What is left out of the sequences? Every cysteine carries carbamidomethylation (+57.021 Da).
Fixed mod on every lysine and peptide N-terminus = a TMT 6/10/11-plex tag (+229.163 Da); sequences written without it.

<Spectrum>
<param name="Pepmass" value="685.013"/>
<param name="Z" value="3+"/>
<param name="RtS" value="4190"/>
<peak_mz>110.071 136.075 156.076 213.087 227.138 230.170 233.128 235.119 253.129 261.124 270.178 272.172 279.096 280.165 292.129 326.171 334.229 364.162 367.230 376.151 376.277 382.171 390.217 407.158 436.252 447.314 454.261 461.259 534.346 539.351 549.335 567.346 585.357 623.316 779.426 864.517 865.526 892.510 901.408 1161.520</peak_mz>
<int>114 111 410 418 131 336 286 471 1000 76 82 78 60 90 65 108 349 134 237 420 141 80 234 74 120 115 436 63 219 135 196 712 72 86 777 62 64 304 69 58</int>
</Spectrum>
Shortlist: {"HSLPDLPYDYGALEPH": "almost certain"}
Mods: only the fixed ones
Elemental formula: C92[13C]4H138N21[15N]O28
Calculated monoisotopic mass: 2052.0155 Da
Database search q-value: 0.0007
Peptide ends: one end was not made by the enzyme
Order not fixed by the main ion series: P4-D5, P7-Y8, D9-Y10, G11-L13
Peak assignments: 110.071 (imm(H)); 136.075 (imm(Y)); 156.076 (y1); 213.087 (internal PD); 230.170 (tag ion); 233.128 (internal PY-CO); 235.119 (y2-H2O); 253.129 (y2); 261.124 (internal PY); 279.096 (internal YD); 292.129 (internal YGA); 326.171 (internal LPD); 364.162 (y3-H2O); 367.230 (b1); 376.151 (internal PYD); 382.171 (y3); 390.217 (b5++); 407.158 (internal DYGA); 436.252 (b2-H2O); 454.261 (b2); 539.351 (a3); 549.335 (b3-H2O); 567.346 (b3); 623.316 (y6); 779.426 (b5); 864.517 (a6); 865.526 (a6 iso1); 892.510 (b6); 901.408 (y8); 1161.520 (y10)

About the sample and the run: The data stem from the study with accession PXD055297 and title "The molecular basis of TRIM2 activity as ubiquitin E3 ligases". The study covers Homo sapiens and Mus musculus. The sample: method: TMT isobaric labelling, high pH reversed-phase fractionation, nanoLC-MS/MS DDA; fraction: fraction 11. The proteins were cleaved with trypsin. Fragmentation method: HCD.